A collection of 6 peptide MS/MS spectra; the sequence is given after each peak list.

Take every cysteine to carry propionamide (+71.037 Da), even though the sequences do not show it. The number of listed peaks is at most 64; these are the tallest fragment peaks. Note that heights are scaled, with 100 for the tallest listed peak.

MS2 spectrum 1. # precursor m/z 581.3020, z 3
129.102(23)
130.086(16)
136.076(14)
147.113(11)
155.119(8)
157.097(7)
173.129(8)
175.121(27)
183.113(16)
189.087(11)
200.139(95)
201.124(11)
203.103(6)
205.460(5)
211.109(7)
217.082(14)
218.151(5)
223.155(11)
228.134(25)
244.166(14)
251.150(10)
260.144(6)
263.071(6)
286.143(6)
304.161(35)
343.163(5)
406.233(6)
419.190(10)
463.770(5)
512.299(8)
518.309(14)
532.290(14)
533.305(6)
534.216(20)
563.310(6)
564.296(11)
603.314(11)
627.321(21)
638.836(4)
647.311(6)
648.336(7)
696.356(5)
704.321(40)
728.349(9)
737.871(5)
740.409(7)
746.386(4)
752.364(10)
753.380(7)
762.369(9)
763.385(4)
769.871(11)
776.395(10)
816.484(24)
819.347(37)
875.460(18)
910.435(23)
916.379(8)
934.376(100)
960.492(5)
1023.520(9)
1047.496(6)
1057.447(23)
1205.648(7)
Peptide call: KSQQLSENSLDSLHR
Probability correct: 90%
Other candidates: nothing close
Fragment ions: 175.121 y1+ | 512.299 y4+ | 627.321 y5+ | 740.409 y6+

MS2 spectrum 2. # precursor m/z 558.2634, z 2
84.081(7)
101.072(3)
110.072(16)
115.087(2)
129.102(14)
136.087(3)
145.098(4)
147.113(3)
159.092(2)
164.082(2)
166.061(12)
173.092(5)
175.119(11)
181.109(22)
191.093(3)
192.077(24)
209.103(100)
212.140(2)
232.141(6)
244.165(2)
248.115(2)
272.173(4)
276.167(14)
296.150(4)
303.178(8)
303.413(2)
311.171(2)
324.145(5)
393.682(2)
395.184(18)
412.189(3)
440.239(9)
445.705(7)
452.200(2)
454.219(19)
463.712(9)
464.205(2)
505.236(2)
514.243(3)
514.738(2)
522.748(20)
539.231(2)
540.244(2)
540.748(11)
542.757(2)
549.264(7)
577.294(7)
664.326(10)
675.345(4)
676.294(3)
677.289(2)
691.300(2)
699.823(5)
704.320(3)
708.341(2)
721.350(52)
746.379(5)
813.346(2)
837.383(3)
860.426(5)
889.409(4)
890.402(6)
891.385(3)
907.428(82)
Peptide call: AHWGSHHAGR
Probability correct: 99%
Other candidates: nothing close
Fragment ions: 175.119 y1+ | 232.141 y2+ | 303.178 y3+ | 440.239 y4+ | 577.294 y5+ | 664.326 y6+ | 721.350 y7+ | 907.428 y8+ | 454.219 y8++ | 522.748 y9++ | 209.103 b2+ | 395.184 b3+ | 452.200 b4+ | 539.231 b5+ | 676.294 b6+ | 813.346 b7+ | 704.320 y7-NH3+ | 889.409 y8-H2O+ | 890.402 y8-NH3+ | 445.705 y8-NH3++ | 191.093 b2-H2O+ | 181.109 a2+ | 549.264 parent-H2O++ | 296.150 HW-CO internal | 324.145 HW internal | 110.072 H immonium | 159.092 W immonium

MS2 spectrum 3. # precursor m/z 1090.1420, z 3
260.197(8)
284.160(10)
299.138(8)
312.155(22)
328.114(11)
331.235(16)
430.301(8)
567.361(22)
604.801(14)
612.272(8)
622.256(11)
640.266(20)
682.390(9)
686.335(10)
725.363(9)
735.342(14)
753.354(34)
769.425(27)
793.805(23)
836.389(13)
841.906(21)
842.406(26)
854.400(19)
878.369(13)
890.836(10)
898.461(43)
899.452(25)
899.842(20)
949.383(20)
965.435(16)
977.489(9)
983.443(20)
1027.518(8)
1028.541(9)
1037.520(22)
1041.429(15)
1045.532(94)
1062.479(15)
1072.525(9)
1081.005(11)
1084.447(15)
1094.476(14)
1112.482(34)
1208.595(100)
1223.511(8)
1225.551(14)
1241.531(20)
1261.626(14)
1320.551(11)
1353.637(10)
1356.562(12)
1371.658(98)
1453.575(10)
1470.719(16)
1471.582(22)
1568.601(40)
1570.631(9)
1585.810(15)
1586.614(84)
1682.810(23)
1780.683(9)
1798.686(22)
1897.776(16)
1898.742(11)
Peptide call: ESASQHITEEEDDDPDVYYFESDHVALK
Probability correct: 99%
Other candidates: nothing close
Fragment ions: 260.197 y2+ | 331.235 y3+ | 430.301 y4+ | 567.361 y5+ | 682.390 y6+ | 769.425 y7+ | 898.461 y8+ | 1045.532 y9+ | 1208.595 y10+ | 604.801 y10++ | 1371.658 y11+ | 686.335 y11++ | 1470.719 y12+ | 1682.810 y14+ | 841.906 y14++ | 640.266 b6+ | 753.354 b7+ | 854.400 b8+ | 983.443 b9+ | 1112.482 b10+ | 1241.531 b11+ | 1356.562 b12+ | 1471.582 b13+ | 1586.614 b14+ | 793.805 b14++ | 1798.686 b16+ | 899.842 b16++ | 1897.776 b17+ | 949.383 b17++ | 1027.518 y9-H2O+ | 1353.637 y11-H2O+ | 622.256 b6-H2O+ | 735.342 b7-H2O+ | 836.389 b8-H2O+ | 965.435 b9-H2O+ | 1094.476 b10-H2O+ | 1223.511 b11-H2O+ | 612.272 b11-H2O++ | 1453.575 b13-H2O+ | 1568.601 b14-H2O+ | 1780.683 b16-H2O+ | 890.836 b16-H2O++ | 312.155 PDV internal | 328.114 DDP internal | 842.406 y14++ isotope

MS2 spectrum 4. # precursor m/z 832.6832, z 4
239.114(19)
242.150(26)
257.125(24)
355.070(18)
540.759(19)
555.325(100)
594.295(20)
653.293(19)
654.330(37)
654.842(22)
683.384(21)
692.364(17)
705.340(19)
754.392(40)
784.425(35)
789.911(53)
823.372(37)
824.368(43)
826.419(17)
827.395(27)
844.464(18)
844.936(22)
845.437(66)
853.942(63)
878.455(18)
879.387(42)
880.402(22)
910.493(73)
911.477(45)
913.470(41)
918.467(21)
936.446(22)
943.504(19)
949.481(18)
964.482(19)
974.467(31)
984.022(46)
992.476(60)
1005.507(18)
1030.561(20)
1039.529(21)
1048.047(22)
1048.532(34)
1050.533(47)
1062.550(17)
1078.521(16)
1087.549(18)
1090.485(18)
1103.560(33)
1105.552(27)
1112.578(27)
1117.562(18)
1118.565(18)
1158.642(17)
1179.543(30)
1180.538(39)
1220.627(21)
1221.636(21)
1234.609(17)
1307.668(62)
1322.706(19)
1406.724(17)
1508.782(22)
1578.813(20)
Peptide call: FTVAM(ox)SPELIQQFLQATVSGLHETQPPSVR
Probability correct: 99%
Other candidates: nothing close
Fragment ions: 555.325 y5+ | 683.384 y6+ | 784.425 y7+ | 913.470 y8+ | 1050.533 y9+ | 1220.627 y11+ | 1307.668 y12+ | 654.330 y12++ | 1406.724 y13+ | 754.392 y14++ | 1578.813 y15+ | 789.911 y15++ | 853.942 y16++ | 910.493 y17++ | 984.022 y18++ | 1048.047 y19++ | 653.293 b6+ | 879.387 b8+ | 992.476 b9+ | 1105.552 b10+ | 844.936 y16-H2O++ | 845.437 y16-NH3++ | 1039.529 y19-NH3++ | 1103.560 y20-NH3++ | 974.467 b9-H2O+ | 1087.549 b10-H2O+ | 964.482 a9+ | 242.150 IQ internal | 257.125 QQ internal | 1221.636 y11+ isotope

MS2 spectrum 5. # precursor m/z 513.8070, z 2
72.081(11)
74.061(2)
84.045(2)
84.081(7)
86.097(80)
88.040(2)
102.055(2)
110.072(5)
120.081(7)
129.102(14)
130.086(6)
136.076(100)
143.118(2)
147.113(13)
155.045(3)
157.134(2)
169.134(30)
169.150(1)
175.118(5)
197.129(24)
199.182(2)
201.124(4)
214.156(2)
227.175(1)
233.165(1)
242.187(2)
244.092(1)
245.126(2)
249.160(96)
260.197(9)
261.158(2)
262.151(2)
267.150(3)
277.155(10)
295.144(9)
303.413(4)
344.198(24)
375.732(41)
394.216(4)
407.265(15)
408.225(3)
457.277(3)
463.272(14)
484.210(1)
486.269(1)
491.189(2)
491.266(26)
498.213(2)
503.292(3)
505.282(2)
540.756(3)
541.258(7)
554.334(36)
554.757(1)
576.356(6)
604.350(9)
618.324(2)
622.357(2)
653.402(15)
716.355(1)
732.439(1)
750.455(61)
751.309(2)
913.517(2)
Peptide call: LYPVFFLK
Probability correct: 99%
Other candidates: nothing close
Fragment ions: 147.113 y1+ | 260.197 y2+ | 407.265 y3+ | 554.334 y4+ | 653.402 y5+ | 750.455 y6+ | 375.732 y6++ | 913.517 y7+ | 277.155 b2+ | 129.102 y1-H2O+ | 130.086 y1-NH3+ | 242.187 y2-H2O+ | 249.160 a2+ | 169.134 PV-CO internal | 197.129 PV internal | 233.165 FL-CO internal | 261.158 FL internal | 267.150 FF-CO internal | 295.144 FF internal | 344.198 PVF internal | 394.216 VFF internal | 408.225 FFL internal | 491.266 PVFF internal | 604.350 PVFFL internal | 72.081 V immonium | 84.081 K-NH3 immonium | 86.097 L/I immonium | 120.081 F immonium | 136.076 Y immonium

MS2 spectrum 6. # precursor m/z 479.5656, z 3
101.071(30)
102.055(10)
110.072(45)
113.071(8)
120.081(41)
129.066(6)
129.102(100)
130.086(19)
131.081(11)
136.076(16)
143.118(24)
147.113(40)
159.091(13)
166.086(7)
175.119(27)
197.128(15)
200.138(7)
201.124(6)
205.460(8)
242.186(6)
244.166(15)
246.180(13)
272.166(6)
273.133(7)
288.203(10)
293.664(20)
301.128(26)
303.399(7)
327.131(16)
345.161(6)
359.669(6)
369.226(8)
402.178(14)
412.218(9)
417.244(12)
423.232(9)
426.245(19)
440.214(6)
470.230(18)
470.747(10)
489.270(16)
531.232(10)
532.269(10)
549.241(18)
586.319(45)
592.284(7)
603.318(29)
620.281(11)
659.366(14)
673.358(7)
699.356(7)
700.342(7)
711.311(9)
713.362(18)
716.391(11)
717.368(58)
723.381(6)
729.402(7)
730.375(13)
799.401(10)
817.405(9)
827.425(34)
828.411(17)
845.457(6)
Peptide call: HYTFASGSPDNIK
Probability correct: 99%
Other candidates: nothing close
Fragment ions: 147.113 y1+ | 489.270 y4+ | 586.319 y5+ | 293.664 y5++ | 673.358 y6+ | 730.375 y7+ | 817.405 y8+ | 301.128 b2+ | 402.178 b3+ | 549.241 b4+ | 620.281 b5+ | 129.102 y1-H2O+ | 130.086 y1-NH3+ | 242.186 y2-H2O+ | 799.401 y8-H2O+ | 531.232 b4-H2O+ | 345.161 b6-H2O++ | 273.133 a2+ | 592.284 a5+ | 327.131 PDN internal | 440.214 PDNI internal | 110.072 H immonium | 120.081 F immonium | 136.076 Y immonium

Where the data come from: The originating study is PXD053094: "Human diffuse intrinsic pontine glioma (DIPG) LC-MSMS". The sample under study is from Homo sapiens. The digesting enzyme was trypsin. Fragmentation by HCD; spectra measured on Q Exactive HF.